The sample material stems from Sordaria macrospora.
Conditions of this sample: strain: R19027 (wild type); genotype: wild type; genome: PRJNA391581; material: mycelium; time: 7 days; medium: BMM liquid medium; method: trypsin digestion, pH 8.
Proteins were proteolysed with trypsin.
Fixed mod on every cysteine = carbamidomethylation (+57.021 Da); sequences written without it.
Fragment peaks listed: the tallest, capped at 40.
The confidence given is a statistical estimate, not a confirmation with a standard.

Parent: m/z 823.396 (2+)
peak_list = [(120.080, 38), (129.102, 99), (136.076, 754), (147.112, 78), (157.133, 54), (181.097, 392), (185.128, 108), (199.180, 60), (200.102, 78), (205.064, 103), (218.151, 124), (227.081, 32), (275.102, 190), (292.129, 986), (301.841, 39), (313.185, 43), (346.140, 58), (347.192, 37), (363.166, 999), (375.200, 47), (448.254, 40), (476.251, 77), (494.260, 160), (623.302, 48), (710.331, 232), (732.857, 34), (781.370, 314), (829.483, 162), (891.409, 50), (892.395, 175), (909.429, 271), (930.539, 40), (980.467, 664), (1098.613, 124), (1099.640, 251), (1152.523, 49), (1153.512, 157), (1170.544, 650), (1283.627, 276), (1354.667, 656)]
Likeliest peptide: YQALW[Trp->Kynurenin]AQASEFEAK [good]
Mods: oxidation to kynurenine on W5
Elemental formula: C75H108N18O24
Calculated mass: 1644.7784 Da
Share of listed intensity explained: 86%
Backbone bonds with an ion: 12 of 13
Order taken from the database: Y1-Q2
What each peak is: [(363.166, "b3"), (292.129, "b2"), (136.076, "imm Y"), (980.467, "y9"), (1354.667, "y12"), (1170.544, "y10"), (781.370, "y7"), (1283.627, "y11"), (909.429, "y8"), (710.331, "y6"), (275.102, "b2-NH3"), (892.395, "y8-NH3"), (494.260, "y4"), (1153.512, "y10-NH3"), (218.151, "y2"), (185.128, "int(AL)"), (129.102, "y1-H2O"), (147.112, "y1"), (200.102, "int(QA)"), (476.251, "b4"), (346.140, "b3-NH3"), (157.133, "int(AL-CO)"), (891.409, "y8-H2O"), (1152.523, "b10"), (623.302, "y5"), (375.200, "int(ALW[Trp->Kynurenin])"), (313.185, "int(QAL)"), (448.254, "a4"), (120.080, "imm F"), (347.192, "y3"), (732.857, "y13-H2O++")]